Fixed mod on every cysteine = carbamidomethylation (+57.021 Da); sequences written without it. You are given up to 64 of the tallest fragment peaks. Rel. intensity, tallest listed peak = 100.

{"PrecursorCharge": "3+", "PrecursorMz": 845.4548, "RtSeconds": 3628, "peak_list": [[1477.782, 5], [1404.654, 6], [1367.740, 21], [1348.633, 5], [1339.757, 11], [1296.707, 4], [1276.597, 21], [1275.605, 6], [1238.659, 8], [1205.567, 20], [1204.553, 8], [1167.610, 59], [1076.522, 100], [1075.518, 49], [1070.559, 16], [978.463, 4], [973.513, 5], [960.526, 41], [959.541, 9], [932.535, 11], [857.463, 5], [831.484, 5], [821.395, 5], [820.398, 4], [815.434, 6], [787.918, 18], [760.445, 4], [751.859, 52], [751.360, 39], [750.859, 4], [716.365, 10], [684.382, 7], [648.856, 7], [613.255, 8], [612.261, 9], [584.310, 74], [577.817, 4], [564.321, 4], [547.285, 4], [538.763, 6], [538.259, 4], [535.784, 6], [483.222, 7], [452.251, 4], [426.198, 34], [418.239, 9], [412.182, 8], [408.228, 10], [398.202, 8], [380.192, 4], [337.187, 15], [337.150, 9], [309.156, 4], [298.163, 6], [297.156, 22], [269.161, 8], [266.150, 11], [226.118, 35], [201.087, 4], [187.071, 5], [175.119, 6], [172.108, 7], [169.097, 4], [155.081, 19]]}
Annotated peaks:
172.108  y3^2+
175.119  y1
266.150  int(PAP)
337.187  int(PPAA)
452.251  int(PPSAV)
535.784  y12^2+
564.321  b6
577.817  b12^2+
584.310  y13^2+
648.856  b14^2+
684.382  b15^2+
716.365  y8
760.445  b8
787.918  y18^2+
815.434  y9
831.484  b9
932.535  a10
960.526  b10
973.513  y11
1070.559  y12
1167.610  y13
1238.659  y14
1296.707  b14
1367.740  b15
1477.782  y17
Peptide: AAPRPAPVAQ(deam)PPAAAPPSAVGSSAAAPR
Certainty: high, 99%
Modified residues: deamidation on Q10; Chemical formula: C111H180N34O34; Calculated monoisotopic mass: 2533.3401 Da; Precursor mass error: +1.0 ppm; Share of listed intensity explained: 38%; Backbone bonds with an ion: 14 of 27; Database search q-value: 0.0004; Precursor neutral mass: 2533.343 Da; Residues the ladder does not order: A1-A6, P7-V8, S18-A19, G21-A25, A26-P27

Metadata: The biological source of the sample is Homo sapiens. Sample conditions: strain: HEK 293 Jump In T-REx; material: cells; genotype: overexpression of strep-HA-tagged SLC15A3; treatment: doxycycline induction; dose: 1 µg/mL doxycycline; time: 24 h induction; medium: high-glucose DMEM with 10% FBS; extract: StrepTactin affinity purification. Digestion: trypsin. Recorded with HCD fragmentation (instrument: Q Exactive).